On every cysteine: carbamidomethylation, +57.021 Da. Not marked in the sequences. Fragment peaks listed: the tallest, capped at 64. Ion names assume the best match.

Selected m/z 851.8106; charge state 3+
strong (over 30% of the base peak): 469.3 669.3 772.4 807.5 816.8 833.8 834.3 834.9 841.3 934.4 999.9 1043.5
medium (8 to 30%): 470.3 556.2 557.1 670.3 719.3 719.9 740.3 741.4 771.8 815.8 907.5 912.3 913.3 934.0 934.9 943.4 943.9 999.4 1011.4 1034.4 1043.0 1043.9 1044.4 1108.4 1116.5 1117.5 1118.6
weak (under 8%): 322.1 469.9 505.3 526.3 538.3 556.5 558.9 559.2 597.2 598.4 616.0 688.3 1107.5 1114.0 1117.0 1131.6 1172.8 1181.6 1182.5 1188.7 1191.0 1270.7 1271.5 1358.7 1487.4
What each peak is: 322.1 = y(2) +FR; 469.3 = y(3) +F; 556.2 = y(4) +S; 669.3 = y(5) +I; 740.3 = y(6) +A; 841.3 = y(7) +T; 912.3 = y(8) +A; 1011.4 = y(9) +V; 719.9 = y(13)^2; 1114.0 = y(20)^2; 558.9 = b(10)^2; 772.4 = b(14)^2; 907.5 = b(17)^2 +VAT; 943.4 = b(18)^2 +A; 999.9 = b(19)^2 +I; 1043.5 = b(20)^2 +S; 934.0 = b(18)-H2O^2; 1107.5 = b(21)-H2O^2; 1116.5 = b(10) or b(21)^2; 670.3 = y(5) M+1; 741.4 = y(6) M+1
Sequence: VQVIAQHLNLPTEVVATAISFFR 0.90
Monoisotopic mass: 2552.4115 Da
Bond coverage: 10 of 22
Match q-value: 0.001
Neutral mass: 2552.410 Da
Stretches of unproven order: V1-V3, I4-L10, P11-V14, F22-R23

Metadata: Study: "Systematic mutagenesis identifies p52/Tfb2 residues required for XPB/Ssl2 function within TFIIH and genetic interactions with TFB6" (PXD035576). The biological material was derived from Saccharomyces cerevisiae. Recorded for this sample: material: Rad3-protein A immunoprecipitate (TFIIH) from whole-cell extract; medium: CSM minus leucine; extract: IgG pull-down, TEV elution, trypsin digest. Proteins were cut into peptides with trypsin. Mass spectrometer: Orbitrap Eclipse. Fragment m/z values are accurate only to about 0.5.